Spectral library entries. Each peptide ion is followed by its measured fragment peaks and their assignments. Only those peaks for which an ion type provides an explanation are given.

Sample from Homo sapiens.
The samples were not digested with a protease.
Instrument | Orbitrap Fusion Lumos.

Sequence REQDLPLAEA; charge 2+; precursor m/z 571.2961
102.0554 / 7 <imm(E)>
183.1499 / 5 <int(LP-CO)>
201.0877 / 45 <y2-H2O+>
211.1450 / 4 <int(LP)>
219.0984 / 6 <y2+>
272.1251 / 2 <y3-H2O+>
282.1823 / 5 <int(PLA)>
290.1359 / 7 <y3+>
411.2257 / 8 <int(PLAE)>
482.2630 / 2 <y5-H2O+>
500.2737 / 9 <y5+>
529.2385 / 20 <b4+>
642.3234 / 89 <b5+>
711.3821 / 2 <a6+>
739.3759 / 51 <b6+>
824.4659 / 12 <a7+>
852.4609 / 100 <b7+>
895.5041 / 18 <a8+>
923.4981 / 97 <b8+>
1052.5394 / 4 <b9+>
Confidence in the match: 99%

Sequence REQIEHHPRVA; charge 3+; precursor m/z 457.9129
110.0717 / 17 <imm(H)>
254.1620 / 1 <int(PR)>
275.1261 / 1 <int(HH)>
414.2112 / 3 <b3+>
425.2523 / 1 <y4-NH3+>
442.2787 / 37 <y4+>
451.9106 / 2 <prec-H2O+++>
499.3006 / 2 <a4+>
527.2954 / 3 <b4+>
579.3384 / 24 <y5+>
628.3434 / 4 <a5+>
639.3120 / 1 <b5-NH3+>
656.3388 / 19 <b5+>
716.3980 / 11 <y6+>
765.4034 / 8 <a6+>
776.3740 / 1 <b6-NH3+>
793.3981 / 35 <b6+>
845.4412 / 1 <y7+>
902.4621 / 8 <a7+>
930.4574 / 5 <b7+>
1166.5846 / 3 <b9-NH3+>
1183.6117 / 4 <b9+>
1371.7281 / 100 <prec+>
Confidence in the match: 99%

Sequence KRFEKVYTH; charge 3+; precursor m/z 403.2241
102.0553 / 1 <imm(E)>
110.0717 / 30 <imm(H)>
120.0812 / 6 <imm(F)>
136.0762 / 14 <imm(Y)>
156.0772 / 95 <y1+>
235.1450 / 4 <int(VY-CO)>
237.1242 / 2 <int(YT-CO)>
239.1147 / 13 <y2-H2O+>
249.1242 / 1 <int(FE-CO)>
257.1254 / 41 <y2+>
263.1399 / 4 <int(VY)>
265.1193 / 2 <int(YT)>
268.1778 / 17 <b2-NH3+>
277.1194 / 1 <int(FE)>
285.2046 / 4 <b2+>
397.2222 / 8 <prec-H2O+++>
415.2469 / 5 <b3-NH3+>
420.1895 / 58 <y3+>
432.2736 / 3 <b3+>
433.2209 / 3 <int(RFE)>
501.2478 / 5 <y4-H2O+>
519.2581 / 40 <y4+>
533.3217 / 17 <a4+>
543.3060 / 10 <b4-H2O+>
544.2899 / 39 <b4-NH3+>
561.3166 / 51 <b4+>
630.3263 / 5 <y5-NH3+>
647.3541 / 14 <y5+>
671.4016 / 4 <b5-H2O+>
672.3857 / 53 <b5-NH3+>
689.4123 / 61 <b5+>
760.4861 / 34 <a6+>
770.4704 / 33 <b6-H2O+>
771.4548 / 14 <b6-NH3+>
788.4812 / 27 <b6+>
923.5510 / 8 <a7+>
951.5457 / 6 <b7+>
1024.5974 / 5 <a8+>
1034.5808 / 4 <b8-H2O+>
1052.5925 / 7 <b8+>
1079.5670 / 10 <y8+>
1207.6616 / 100 <prec+>
Confidence in the match: 99%

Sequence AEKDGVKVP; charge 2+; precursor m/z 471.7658
116.0711 / 54 <y1+>
173.0928 / 9 <a2+>
201.0877 / 8 <b2+>
215.1399 / 9 <y2+>
228.1715 / 1 <int(VK)>
244.1301 / 1 <int(KD)>
272.1252 / 1 <int(DGV)>
343.2352 / 1 <y3+>
384.2621 / 4 <int(GVKV)>
400.2208 / 7 <int(KDGV)>
444.2104 / 5 <b4+>
501.2323 / 2 <b5+>
572.3060 / 5 <a6+>
582.2908 / 3 <b6-H2O+>
600.3011 / 23 <b6+>
614.3531 / 4 <y6+>
710.3862 / 1 <b7-H2O+>
725.4214 / 1 <y7-NH3+>
728.3968 / 35 <b7+>
742.4485 / 18 <y7+>
799.4706 / 25 <a8+>
809.4547 / 45 <b8-H2O+>
827.4653 / 100 <b8+>
871.4916 / 3 <y8+>
942.5282 / 28 <prec+>
Confidence in the match: 99%

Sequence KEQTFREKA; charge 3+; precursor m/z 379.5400
102.0552 / 14 <imm(E)>
120.0811 / 25 <imm(F)>
185.0925 / 4 <b3-NH3++>
201.1239 / 6 <y2-NH3+>
218.1506 / 7 <y2+>
240.1349 / 19 <b2-H2O+>
241.1189 / 10 <b2-NH3+>
258.1453 / 5 <b2+>
325.6858 / 4 <y5++>
369.1786 / 9 <b3-NH3+>
386.7097 / 7 <b6-H2O++>
387.2016 / 7 <b6-NH3++>
396.2370 / 9 <int(REK-H2O)>
414.2475 / 16 <int(REK)>
431.2341 / 18 <y7-H2O++>
486.2683 / 13 <y4-NH3+>
503.2954 / 12 <y4+>
515.7711 / 8 <b8-NH3++>
561.3157 / 20 <int(FREK)>
633.3369 / 7 <y5-NH3+>
650.3644 / 34 <y5+>
734.3854 / 6 <y6-NH3+>
751.4124 / 100 <y6+>
773.3975 / 4 <b6-NH3+>
790.4254 / 10 <b6+>
862.4410 / 27 <y7-NH3+>
901.4572 / 5 <b7-H2O+>
902.4384 / 16 <b7-NH3+>
919.4666 / 58 <b7+>
990.5034 / 44 <y8-H2O+>
1008.5130 / 27 <y8+>
1136.6072 / 17 <prec+>
Confidence in the match: 99%